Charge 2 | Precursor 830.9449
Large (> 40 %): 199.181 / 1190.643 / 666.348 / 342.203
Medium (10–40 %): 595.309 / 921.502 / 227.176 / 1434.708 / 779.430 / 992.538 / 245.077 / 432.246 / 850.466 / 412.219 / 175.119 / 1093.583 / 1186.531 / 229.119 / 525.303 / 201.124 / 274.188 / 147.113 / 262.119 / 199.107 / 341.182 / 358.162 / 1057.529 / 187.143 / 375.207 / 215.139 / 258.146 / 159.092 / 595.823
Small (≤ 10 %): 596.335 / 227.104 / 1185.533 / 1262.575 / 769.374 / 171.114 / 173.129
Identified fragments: y1 +K = 147.113, y4 +GIN[Deamidated] = 432.246, y5 +Y = 595.309, y6 +A = 666.348, y7 +I = 779.430, y8 +A = 850.466, y9 +A = 921.502, y10 +A = 992.538, y11 +T = 1093.583, y12 +P = 1190.643, y12++ = 595.823, y14 +N[Deamidated]E = 1434.708, b2 +II = 227.176, b3 +N[Deamidated] = 342.203, a2 = 199.181, internal GI = 171.114, internal PT = 199.107, internal IN[Deamidated]-CO = 201.124, internal EP = 227.104, internal IN[Deamidated] = 229.119, internal N[Deamidated]E = 245.077, internal PTAA = 341.182, internal IN[Deamidated]E = 358.162, internal PTAAA = 412.219, internal PTAAAI = 525.303
ID: IIN[Deamidated]EPTAAAIAYGIN[Deamidated]K (prob. 0.99)
Elemental formula: C75H121N17O25
Calculated monoisotopic mass: 1659.8720 Da
Bonds covered: 12 of 15
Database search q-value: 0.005
Stretches of unproven order: G13-N15

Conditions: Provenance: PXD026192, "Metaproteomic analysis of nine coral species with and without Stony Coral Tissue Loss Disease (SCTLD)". Coral skeleton with tissue was lysed in 5% SDS by brushing and tip sonication, then reduced (DTT), alkylated (CAA) and trypsin-digested on micro S-traps; label-free bottom-up LC-MS/MS on an Orbitrap Fusion Lumos. Sample details: organism: Pseudodiploria clivosa; material: coral nubbin (tissue with skeleton). Digestion enzyme: trypsin. Run on Orbitrap Fusion Lumos.